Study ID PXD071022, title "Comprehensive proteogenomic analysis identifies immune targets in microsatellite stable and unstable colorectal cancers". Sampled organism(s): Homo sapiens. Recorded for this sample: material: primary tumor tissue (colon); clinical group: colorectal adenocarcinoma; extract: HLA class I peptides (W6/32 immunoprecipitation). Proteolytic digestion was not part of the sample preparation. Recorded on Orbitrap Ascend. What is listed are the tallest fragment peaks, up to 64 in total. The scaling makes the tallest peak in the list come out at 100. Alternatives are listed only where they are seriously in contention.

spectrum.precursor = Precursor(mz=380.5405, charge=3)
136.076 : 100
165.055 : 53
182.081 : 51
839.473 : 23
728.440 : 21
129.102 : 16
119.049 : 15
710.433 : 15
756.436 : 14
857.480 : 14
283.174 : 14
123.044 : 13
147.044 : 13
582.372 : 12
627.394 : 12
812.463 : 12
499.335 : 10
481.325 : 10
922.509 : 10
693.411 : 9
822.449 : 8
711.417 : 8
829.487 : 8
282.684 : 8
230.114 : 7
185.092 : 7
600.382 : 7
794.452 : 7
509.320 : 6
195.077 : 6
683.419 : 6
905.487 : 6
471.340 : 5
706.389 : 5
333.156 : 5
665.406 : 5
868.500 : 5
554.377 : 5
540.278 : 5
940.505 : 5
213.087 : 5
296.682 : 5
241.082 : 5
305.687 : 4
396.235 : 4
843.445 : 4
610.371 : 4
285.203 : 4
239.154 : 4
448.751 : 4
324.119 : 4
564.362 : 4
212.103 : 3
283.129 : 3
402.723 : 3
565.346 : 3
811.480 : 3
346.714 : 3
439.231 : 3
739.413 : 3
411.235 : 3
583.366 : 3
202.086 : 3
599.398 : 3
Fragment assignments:
182.081	y1 +Y
283.129	y2 +T
285.203	b2 +RK
499.335	b4 +LT
627.394	b5 +Q
756.436	b6 +E
857.480	b7 +T
481.325	b4-18
610.371	b5-17
305.687	b5-17(2+)
739.413	b6-17
839.473	b7-18
471.340	a4
599.398	a5
728.440	a6
829.487	a7
136.076	immonium Y
Candidate sequences:
  RKLTQETTY | 0.99
Molecular formula: C49H82N14O17
Monoisotopic mass: 1138.5982 Da
Error: +1.3 ppm
Intensity explained: 45%
Cleavages seen: 6 of 8
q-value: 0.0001
Species: Homo sapiens
Stretches of unproven order: R1-K2, L3-T4